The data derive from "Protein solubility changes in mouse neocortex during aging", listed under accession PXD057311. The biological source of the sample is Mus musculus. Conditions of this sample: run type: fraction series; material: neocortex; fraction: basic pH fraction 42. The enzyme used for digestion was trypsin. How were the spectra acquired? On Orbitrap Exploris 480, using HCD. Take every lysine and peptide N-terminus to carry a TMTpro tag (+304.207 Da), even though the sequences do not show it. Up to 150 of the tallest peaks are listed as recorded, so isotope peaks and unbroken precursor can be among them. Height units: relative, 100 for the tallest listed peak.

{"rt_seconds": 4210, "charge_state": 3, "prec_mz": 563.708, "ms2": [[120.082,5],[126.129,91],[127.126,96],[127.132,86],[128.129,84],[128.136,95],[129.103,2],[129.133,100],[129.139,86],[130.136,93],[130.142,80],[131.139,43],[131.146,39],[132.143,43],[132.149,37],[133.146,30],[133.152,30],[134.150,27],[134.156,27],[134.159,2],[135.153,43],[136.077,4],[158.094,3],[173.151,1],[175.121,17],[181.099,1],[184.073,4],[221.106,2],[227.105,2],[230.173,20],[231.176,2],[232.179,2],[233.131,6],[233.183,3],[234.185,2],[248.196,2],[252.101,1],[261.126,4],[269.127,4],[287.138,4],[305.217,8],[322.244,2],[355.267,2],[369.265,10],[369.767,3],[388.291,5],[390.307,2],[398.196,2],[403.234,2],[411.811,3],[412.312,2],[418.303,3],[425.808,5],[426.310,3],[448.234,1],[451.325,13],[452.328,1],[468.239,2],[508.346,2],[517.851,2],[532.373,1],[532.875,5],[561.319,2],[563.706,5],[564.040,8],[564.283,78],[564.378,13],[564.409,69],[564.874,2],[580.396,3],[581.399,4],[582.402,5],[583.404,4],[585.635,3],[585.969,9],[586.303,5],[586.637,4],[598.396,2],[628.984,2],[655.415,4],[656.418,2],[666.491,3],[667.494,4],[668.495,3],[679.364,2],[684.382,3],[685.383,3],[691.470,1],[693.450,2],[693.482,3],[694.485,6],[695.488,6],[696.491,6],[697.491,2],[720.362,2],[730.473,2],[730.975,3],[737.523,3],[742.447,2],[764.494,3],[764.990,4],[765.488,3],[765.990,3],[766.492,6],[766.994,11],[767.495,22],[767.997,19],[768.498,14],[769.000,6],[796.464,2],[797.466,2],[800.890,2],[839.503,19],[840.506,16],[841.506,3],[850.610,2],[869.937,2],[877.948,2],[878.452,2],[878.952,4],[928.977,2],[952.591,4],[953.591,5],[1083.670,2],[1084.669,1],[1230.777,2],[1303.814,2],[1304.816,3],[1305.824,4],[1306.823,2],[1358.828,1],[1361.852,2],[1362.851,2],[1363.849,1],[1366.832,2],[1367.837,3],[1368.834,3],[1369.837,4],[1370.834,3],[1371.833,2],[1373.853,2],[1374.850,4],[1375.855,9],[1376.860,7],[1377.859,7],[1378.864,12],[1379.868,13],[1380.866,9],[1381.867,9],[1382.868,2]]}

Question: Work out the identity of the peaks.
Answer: 451.325 -> y1 +K, 598.396 -> y2 +F, 655.415 -> y3 +G, 742.447 -> y4 +S, 839.503 -> y5 +P, 952.591 -> y6 +L, 737.523 -> b1 +K, 369.265 -> b1^2+, 850.610 -> b2 +L, 425.808 -> b2^2+, 517.851 -> b4^2+ +PS, 563.706 -> precursor^3+, 120.082 -> Imm-F, 305.217 -> intact tag, 126.129 -> reporter, 127.126 -> reporter, 127.132 -> reporter, 128.129 -> reporter, 128.136 -> reporter, 129.133 -> reporter, 129.139 -> reporter, 130.136 -> reporter, 130.142 -> reporter, 131.139 -> reporter, 131.146 -> reporter, 132.143 -> reporter, 132.149 -> reporter, 133.146 -> reporter, 133.152 -> reporter, 134.150 -> reporter, 134.156 -> reporter, 134.159 -> reporter, 135.153 -> reporter, 369.767 -> b1^2+ isotope, 426.310 -> b2^2+ isotope, 452.328 -> y1 isotope, 564.040 -> precursor^3+ isotope, 564.378 -> precursor^3+ 2nd isotope, 656.418 -> y3 isotope, 840.506 -> y5 isotope, 841.506 -> y5 2nd isotope, 953.591 -> y6 isotope

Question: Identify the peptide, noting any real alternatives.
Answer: KLPSGFK
Assignment confidence: 0.99

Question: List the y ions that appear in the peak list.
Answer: y1, y2, y3, y4, y5 and y6.

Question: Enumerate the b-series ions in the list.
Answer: b1, b2 and b4.

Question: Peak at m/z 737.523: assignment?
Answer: The identity of the m/z 737.523 peak is b1: the first residue (K), charge 1+.